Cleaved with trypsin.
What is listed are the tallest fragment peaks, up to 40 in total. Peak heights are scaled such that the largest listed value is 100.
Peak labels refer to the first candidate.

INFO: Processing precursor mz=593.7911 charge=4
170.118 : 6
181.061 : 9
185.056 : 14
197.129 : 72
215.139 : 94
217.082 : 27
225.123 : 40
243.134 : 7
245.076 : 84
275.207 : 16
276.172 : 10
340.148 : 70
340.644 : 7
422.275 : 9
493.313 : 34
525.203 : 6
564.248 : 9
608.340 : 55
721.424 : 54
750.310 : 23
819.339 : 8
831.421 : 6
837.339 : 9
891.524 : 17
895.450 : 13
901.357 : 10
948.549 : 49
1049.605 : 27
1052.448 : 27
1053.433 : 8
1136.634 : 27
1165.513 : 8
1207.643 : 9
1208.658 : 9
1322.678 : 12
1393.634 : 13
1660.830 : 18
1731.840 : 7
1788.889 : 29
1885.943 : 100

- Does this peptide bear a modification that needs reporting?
  Nope.

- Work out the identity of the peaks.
  275.21 is y(2) +KK; 422.28 is y(3) +F; 493.31 is y(4) +A; 608.34 is y(5) +D; 721.42 is y(6) +L; 891.52 is y(8) +GL; 948.55 is y(9) +G; 1049.61 is y(10) +T; 1136.63 is y(11) +S; 1322.68 is y(13) +DA; 1660.83 is y(17); 1788.89 is y(19) +GA; 1885.94 is y(20) +P; 243.13 is b(2) +EI; 225.12 is b(2)-H2O; 340.15 is b(3)-H2O; 215.14 is a(2); 217.08 is DE-CO internal; 245.08 is DE internal; 276.17 is FK internal

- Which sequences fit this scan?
  EIDEPGAGSGHDASTGGLLDAFKK
P(correct): 99%

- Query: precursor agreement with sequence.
  theoretical_mz=593.7896; error=+2.6 ppm.

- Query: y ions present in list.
  y2, y3, y4, y5, y6, y8, y9, y10, y11, y13, y17, y19 and y20.

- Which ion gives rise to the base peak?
  The peak at m/z 1885.943 is y(20): the last 20 residues (PGAGSGHDASTGGLLDAFKK), charge 1+.